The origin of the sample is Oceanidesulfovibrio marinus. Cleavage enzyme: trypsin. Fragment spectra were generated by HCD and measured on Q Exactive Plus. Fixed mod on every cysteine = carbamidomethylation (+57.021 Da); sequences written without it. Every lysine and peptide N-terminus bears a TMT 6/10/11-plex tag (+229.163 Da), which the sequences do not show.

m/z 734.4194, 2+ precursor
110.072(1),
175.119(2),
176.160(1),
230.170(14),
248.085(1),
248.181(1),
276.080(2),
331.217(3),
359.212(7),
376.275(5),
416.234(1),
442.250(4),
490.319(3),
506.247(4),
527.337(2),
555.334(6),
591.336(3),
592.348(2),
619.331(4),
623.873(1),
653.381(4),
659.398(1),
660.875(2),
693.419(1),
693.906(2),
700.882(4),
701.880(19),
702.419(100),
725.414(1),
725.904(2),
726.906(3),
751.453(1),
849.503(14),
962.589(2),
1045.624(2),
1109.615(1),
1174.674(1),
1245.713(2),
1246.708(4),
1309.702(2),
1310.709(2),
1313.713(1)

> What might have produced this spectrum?
EM[Oxidation]LPVYNK 99%

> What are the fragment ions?
tag ion	230.170
a1	331.217
b1	359.212
y1	376.275
b2-CH4SO	442.250
y2	490.319
b2	506.247
b3-CH4SO	555.334
a3	591.336
b3	619.331
y3	653.381
precursor-CH4SO++	702.419
precursor-H2O++	725.414
precursor-NH3++	725.904
b5-CH4SO	751.453
y5	849.503
y6	962.589
y7-CH4SO	1045.624
y7	1109.615

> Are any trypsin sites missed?
None.

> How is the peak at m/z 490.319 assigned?
m/z 490.319 is identified as y2, representing the last 2 residues (NK), charge 1+.

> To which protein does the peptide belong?
UTP--glucose-1-phosphate uridylyltransferase (galU, A0A6P1ZF85), residues 27 to 34.

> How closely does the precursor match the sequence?
Calculation gives m/z 734.4177, hence an error of +2.3 ppm.